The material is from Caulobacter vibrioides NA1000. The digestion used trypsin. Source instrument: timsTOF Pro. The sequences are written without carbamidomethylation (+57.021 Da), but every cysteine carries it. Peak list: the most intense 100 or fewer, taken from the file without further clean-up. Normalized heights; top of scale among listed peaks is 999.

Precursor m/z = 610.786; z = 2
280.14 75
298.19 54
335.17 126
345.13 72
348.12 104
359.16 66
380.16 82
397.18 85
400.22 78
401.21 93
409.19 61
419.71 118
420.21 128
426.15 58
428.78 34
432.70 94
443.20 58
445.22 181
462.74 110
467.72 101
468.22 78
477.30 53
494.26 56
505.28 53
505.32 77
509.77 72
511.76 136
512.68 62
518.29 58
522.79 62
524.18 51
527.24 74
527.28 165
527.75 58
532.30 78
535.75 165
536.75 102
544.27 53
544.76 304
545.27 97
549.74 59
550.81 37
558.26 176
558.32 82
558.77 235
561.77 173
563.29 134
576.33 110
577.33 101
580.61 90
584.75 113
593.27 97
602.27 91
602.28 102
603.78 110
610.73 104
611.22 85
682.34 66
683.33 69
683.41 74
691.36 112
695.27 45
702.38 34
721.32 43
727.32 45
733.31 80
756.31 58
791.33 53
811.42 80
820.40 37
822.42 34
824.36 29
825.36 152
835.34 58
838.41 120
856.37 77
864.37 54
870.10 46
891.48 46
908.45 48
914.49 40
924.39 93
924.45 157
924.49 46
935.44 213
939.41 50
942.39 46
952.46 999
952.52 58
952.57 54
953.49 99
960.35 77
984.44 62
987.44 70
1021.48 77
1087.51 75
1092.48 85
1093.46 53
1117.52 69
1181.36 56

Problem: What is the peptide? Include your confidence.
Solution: KPAAHADFNYS - 99%

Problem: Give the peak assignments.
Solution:
- b8++, 419.71
- b8++ isotope, 420.21
- b9-H2O++, 467.72
- b9-H2O++ isotope, 468.22
- b5, 505.28
- b10-NH3++, 549.74
- b10++, 558.26
- b6-H2O, 558.32
- b6, 576.33
- prec-NH3++, 602.28
- b7, 691.36
- b8-H2O, 820.40
- y7-H2O, 835.34
- b8, 838.41
- y8, 924.39
- b9-NH3, 935.44
- b9, 952.46
- y10, 1092.48

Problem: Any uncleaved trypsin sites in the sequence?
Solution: Missed cleavages: none.

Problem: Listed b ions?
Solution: b5, b6, b7, b8, b9 and b10.

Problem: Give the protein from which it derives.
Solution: Cytochrome c2 (CCNA_03030, A0A0H3CC26), residues 106 to 116.